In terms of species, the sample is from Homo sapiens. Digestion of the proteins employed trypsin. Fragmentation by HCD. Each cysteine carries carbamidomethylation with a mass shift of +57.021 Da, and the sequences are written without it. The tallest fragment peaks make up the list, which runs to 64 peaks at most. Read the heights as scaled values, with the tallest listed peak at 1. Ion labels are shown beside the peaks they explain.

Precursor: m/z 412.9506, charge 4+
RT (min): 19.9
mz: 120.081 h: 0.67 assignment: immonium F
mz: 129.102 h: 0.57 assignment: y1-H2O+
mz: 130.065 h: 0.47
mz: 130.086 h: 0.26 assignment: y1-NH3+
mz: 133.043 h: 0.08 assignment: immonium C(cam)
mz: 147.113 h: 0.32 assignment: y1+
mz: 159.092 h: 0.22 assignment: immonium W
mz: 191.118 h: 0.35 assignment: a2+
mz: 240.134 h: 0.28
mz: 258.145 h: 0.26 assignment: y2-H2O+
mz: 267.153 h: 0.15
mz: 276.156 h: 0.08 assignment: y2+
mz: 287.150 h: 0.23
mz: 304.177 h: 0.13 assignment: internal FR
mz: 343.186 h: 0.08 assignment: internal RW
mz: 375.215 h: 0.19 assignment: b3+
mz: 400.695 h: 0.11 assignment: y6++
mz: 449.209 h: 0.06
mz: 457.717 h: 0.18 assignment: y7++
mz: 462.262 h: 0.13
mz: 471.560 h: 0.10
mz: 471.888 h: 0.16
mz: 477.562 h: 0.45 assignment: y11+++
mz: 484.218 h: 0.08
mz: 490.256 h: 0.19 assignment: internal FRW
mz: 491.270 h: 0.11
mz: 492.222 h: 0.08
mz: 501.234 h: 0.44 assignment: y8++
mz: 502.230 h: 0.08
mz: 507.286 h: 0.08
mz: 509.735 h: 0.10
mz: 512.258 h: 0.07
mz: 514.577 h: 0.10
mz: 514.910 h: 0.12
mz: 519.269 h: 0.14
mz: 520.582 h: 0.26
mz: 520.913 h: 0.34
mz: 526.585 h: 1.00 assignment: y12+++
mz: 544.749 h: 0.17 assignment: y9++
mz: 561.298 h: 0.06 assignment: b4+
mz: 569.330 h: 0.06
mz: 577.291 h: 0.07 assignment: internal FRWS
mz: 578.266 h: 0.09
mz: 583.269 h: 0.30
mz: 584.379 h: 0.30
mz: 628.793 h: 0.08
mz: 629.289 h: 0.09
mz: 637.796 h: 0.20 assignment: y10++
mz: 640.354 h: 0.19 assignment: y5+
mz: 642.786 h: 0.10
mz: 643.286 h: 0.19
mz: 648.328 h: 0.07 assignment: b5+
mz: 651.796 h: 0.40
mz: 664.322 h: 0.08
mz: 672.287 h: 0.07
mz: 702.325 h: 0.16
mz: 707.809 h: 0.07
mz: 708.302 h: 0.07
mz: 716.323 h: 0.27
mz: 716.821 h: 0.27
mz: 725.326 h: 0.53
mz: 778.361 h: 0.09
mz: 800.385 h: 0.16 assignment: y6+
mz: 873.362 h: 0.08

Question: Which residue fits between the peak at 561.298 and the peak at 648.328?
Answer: The two peaks differ by 87.030; this matches serine (S), residue mass 87.032.

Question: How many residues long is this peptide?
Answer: 13 residues in total.

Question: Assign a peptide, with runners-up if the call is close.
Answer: AFRWSSNCARHEK
Chance of being right: 0.99

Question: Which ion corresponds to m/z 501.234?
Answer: m/z 501.234 is assigned as y8++, that is, the last 8 residues (SNCARHEK), charge 2+.

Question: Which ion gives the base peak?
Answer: m/z 526.585 represents y12+++, namely the last 12 residues (FRWSSNCARHEK), charge 3+.

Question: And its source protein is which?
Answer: Zinc finger protein 445 (ZNF445, P59923), residues 521 to 533.

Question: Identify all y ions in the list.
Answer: y1, y2, y5, y6, y7, y8, y9, y10, y11 and y12.